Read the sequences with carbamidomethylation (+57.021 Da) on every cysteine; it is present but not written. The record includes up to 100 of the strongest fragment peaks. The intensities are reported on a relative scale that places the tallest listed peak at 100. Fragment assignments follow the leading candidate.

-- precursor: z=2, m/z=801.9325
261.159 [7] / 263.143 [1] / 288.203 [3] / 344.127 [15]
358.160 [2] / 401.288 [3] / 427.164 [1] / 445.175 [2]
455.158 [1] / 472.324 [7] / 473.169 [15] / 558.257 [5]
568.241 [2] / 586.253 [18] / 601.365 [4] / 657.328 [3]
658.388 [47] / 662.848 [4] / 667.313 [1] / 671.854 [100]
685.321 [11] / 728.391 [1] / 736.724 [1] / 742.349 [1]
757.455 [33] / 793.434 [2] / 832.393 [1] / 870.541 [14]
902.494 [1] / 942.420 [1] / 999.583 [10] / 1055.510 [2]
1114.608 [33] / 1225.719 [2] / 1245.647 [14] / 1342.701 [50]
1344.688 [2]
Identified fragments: 288.203 [y2] | 401.288 [y3] | 472.324 [y4] | 601.365 [y5] | 658.388 [y6] | 757.455 [y7] | 870.541 [y8] | 999.583 [y9] | 1114.608 [y10] | 1245.647 [y11] | 1342.701 [y12] | 671.854 [y12^2] | 728.391 [y13^2] | 261.159 [b2] | 662.848 [y12-18^2] | 344.127 [internal-PMD] | 358.160 [internal-DEL] | 473.169 [internal-PMDE] | 586.253 [internal-PMDEL] | 685.321 [internal-PMDELV]
Proposed sequence: FIPMDELVGEALLR (high, 99%)
Modifications: none | Theoretical neutral mass: 1601.8487 Da | Bond coverage: 12 of 13 | Residues whose order the peaks leave open: L13-R14

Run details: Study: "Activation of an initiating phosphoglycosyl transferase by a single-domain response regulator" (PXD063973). The sample under study is from Myxococcus xanthus DK 1622. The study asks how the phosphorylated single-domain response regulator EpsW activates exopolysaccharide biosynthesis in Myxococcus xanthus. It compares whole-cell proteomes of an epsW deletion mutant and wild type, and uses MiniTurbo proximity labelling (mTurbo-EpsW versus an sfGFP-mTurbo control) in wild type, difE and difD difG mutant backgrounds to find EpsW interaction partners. Conditions of this sample: strain: DK1622 background; material: cells. Enzyme used for proteolysis: trypsin. MS instrument: Orbitrap Exploris 480 | fragmentation: HCD.